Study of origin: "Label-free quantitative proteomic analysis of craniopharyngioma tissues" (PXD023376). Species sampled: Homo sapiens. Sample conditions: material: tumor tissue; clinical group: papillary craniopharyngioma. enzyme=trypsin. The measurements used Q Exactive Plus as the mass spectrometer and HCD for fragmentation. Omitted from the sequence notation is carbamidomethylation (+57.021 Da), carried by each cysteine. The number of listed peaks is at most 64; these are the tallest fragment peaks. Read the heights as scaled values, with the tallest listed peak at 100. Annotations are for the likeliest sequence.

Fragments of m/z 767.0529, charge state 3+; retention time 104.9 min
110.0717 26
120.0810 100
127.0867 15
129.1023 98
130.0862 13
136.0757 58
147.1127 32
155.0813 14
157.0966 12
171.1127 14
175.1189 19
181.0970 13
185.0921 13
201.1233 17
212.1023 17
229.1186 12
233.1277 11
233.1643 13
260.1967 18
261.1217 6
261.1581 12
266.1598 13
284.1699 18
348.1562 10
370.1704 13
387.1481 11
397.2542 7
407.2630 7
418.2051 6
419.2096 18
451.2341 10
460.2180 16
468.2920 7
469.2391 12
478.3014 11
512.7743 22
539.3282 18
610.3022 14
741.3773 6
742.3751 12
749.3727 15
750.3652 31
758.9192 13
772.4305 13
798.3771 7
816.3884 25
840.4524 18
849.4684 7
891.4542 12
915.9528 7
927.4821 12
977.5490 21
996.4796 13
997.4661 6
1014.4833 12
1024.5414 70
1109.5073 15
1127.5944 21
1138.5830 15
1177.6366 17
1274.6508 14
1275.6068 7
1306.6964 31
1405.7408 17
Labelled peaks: 147.1127 y1; 284.1699 y2; 397.2542 y3; 468.2920 y4; 539.3282 y5; 840.4524 y8; 927.4821 y9; 1024.5414 y10; 512.7743 y10^2+; 1138.5830 y11; 742.3751 y14^2+; 915.9528 y17^2+; 155.0813 b2; 212.1023 b3; 370.1704 b5; 469.2391 b6; 816.3884 b9; 1014.4833 b11; 1275.6068 b13; 129.1023 y1-18; 130.0862 y1-17; 266.1598 y2-18; 451.2341 b6-18; 798.3771 b9-18; 996.4796 b11-18; 127.0867 a2; 157.0966 int. SP-28; 171.1127 int. AV; 185.0921 int. SP; 233.1277 int. PY-28; 261.1217 int. PY; 348.1562 int. SPY; 387.1481 int. PSSD; 460.2180 int. PTFN; 110.0717 imm H; 120.0810 imm F; 136.0757 imm Y
Peptide matches:
1. GPGSAVSPYPTFNPSSDVAALHK (98%)
PTMs: none
Mass error: +3.8 ppm
Matched intensity: 66%
Bonds covered: 15 of 22
Source protein: Annexin A1 (ANXA1, P04083)
Location: 31-53
Protein's organism: Homo sapiens
Order not shown by the fragments: G1-P2, S4-A5, S7-Y9, P10-T11, S16-V18